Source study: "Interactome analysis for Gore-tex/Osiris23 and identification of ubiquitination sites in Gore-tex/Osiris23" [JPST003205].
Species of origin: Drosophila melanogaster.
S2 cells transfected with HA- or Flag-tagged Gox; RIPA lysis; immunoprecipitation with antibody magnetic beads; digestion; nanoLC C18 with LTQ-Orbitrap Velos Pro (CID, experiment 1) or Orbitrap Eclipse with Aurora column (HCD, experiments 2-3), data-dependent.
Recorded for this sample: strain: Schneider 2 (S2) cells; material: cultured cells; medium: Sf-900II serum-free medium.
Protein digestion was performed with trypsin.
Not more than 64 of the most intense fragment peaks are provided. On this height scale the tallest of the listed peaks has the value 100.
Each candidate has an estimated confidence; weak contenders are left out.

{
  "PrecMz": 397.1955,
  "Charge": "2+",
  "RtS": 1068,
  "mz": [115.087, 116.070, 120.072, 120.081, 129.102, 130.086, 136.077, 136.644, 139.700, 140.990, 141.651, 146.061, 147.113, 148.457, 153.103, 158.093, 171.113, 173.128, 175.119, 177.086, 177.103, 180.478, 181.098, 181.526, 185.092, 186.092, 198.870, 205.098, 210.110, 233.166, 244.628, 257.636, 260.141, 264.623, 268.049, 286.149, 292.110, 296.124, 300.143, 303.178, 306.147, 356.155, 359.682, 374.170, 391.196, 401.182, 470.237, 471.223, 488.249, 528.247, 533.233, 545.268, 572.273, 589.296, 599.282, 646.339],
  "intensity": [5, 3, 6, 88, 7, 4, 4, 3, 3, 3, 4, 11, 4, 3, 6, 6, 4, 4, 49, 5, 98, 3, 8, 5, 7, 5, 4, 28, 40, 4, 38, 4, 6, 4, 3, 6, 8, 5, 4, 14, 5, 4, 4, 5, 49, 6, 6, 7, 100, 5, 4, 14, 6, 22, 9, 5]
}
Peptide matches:
* GFTPSER | 0.85
Elemental formula: C34H52N10O12
Calculated monoisotopic mass: 792.3766 Da
Precursor mass error: -0.2 ppm
Matched intensity: 68%
Cleavages seen: 4 of 6
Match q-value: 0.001
Protein match: Protein krasavietz (kra, Q9VNE2)
Position in protein: 142-148
Taxon: Drosophila melanogaster
Precursor neutral mass: 792.376 Da
Order not fixed by the main ion series: G1-F2, S5-E6
Assignments: 488.249 [y4], 177.103 [a2], 120.081 [imm. F], 391.196 [y3], 175.119 [y1], 244.628 [y4(2+)], 205.098 [b2], 589.296 [y5], 185.092 [int. PS], 471.223 [y4-NH3], 470.237 [y4-H2O], 158.093 [y1-NH3], 572.273 [y5-NH3], 286.149 [y2-H2O], 374.170 [y3-NH3], 306.147 [b3], 359.682 [y6-H2O(2+)]